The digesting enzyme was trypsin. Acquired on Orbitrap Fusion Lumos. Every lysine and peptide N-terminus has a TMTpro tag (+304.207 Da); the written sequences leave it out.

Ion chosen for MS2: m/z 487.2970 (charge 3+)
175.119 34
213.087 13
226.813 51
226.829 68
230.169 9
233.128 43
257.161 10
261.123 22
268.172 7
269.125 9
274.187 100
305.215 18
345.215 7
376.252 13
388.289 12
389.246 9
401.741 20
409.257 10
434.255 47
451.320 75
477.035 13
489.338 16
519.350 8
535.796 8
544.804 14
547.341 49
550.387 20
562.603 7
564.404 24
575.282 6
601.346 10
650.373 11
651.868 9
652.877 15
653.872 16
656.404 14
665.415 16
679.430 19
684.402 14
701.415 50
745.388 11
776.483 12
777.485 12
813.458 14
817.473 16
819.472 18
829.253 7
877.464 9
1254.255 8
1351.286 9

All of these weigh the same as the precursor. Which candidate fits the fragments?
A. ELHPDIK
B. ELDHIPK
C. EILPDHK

Final answer: A, ELHPDIK.

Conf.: 99%
Assigned peaks: y1 at 451.320, b2 at 547.341, b1 at 434.255, y2 at 564.404, y3 at 679.430, tag ion at 305.215, b3 at 684.402, a3 at 656.404, y4 13C at 777.485, y4 at 776.483, a2 at 519.350